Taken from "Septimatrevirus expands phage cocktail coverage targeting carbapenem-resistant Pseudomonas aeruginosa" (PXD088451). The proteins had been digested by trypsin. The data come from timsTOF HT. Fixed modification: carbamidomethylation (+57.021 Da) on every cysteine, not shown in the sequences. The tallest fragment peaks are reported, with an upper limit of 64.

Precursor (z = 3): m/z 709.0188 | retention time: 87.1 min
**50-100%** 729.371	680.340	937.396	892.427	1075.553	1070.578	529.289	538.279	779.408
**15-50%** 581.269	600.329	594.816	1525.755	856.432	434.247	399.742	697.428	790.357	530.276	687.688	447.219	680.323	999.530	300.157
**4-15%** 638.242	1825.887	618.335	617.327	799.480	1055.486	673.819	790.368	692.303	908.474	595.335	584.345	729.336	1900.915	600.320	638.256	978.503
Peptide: DALDFEVM[Oxidation]IPAQVVQYDR (fairly confident)
Modified residues: oxidation on M8; Chemical formula: C94H145N23O31S; Calculated mass: 2124.0198 Da; Precursor mass error: +7.0 ppm; Explained intensity: 41%; Backbone bonds with an ion: 8 of 17; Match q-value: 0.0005; Precursor neutral mass: 2124.035 Da; Order taken from the database: D1-L3, D4-V7, A11-Q12, Q15-R18
Assignments:
mz,ion
300.157,b3
538.279,y9++
581.269,y4
594.816,y10++
680.340,y5
687.688,precursor-CH4SO+++
779.408,y6
790.357,b7
937.396,b8
978.503,y8
1075.553,y9
1825.887,y15